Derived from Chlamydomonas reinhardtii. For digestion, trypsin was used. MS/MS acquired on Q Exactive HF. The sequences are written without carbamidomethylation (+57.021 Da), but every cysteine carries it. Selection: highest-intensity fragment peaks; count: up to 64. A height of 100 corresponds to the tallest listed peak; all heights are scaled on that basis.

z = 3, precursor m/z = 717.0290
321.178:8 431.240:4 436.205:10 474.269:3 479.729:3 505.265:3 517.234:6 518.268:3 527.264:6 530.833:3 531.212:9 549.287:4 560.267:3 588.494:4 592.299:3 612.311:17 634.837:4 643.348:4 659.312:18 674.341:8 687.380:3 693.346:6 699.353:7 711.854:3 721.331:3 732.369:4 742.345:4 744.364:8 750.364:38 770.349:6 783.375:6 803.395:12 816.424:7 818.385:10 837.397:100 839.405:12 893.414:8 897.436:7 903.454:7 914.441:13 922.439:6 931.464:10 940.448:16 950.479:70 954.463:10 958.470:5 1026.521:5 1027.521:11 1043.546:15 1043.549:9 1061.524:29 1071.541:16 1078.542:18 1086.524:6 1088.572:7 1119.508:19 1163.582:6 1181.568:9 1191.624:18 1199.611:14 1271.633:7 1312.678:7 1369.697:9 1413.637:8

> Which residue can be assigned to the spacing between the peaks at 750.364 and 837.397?
Here the gap is 87.033, a match for serine (S) with its residue mass of 87.032.

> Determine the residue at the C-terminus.
Lysine [K].

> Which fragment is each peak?
321.178 = y3 +SSK, 436.205 = y4 +D, 549.287 = y5 +I, 693.346 = y7 +GS, 750.364 = y8 +G, 837.397 = y9 +S, 950.479 = y10 +L, 1078.542 = y11 +Q, 1191.624 = y12 +L, 531.212 = b5, 659.312 = b6 +K, 958.470 = b9 +PTT, 479.729 = b9++, 1071.541 = b10 +L, 1199.611 = b11 +Q, 1312.678 = b12 +L, 1061.524 = y11-NH3, 839.405 = b8-H2O, 940.448 = b9-H2O, 527.264 = b10-H2O++, 1043.549 = a10

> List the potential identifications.
GSDRDKPTTLQLSGGSIDSSK, high

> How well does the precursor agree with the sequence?
The error is -0.3 ppm relative to the theoretical m/z of 717.0292.

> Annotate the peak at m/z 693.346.
The peak at m/z 693.346 belongs to y7, i.e. the last 7 residues (GSIDSSK), charge 1+.

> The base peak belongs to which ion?
The peak at m/z 837.397 comes from y9, that is, the last 9 residues (SGGSIDSSK), charge 1+.

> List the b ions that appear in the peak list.
b5, b6, b9, b10, b11 and b12.